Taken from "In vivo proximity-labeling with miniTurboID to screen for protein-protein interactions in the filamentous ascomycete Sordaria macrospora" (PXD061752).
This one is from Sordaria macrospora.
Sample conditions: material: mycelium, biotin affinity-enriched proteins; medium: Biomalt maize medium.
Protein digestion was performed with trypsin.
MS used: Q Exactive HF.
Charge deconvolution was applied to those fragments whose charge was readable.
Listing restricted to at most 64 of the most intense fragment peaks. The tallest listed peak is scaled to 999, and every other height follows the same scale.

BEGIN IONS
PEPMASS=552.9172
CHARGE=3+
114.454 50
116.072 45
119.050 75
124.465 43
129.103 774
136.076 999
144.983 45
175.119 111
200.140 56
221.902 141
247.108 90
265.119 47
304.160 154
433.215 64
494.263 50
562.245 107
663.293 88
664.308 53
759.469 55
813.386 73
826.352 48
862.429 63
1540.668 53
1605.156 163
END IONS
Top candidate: EYKPPSEYTEEER (highly likely)
Modified residues: none | Theoretical neutral mass: 1655.7315 Da | Error: -1.0 ppm | Explained intensity: 47% | Bonds covered: 5 of 12 | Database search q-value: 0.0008 | Protein match: Major facilitator superfamily (MFS) profile domain-containing protein (SMACR_12747, A0A8S8ZWR1) | Location: 473-485 | Organism: Sordaria macrospora | Neutral mass: 1655.730 Da
Matched peaks: 175.119 y1, 304.160 y2, 562.245 y4, 663.293 y5, 826.352 y6, 813.386 b7-H2O, 265.119 a2, 136.076 imm. Y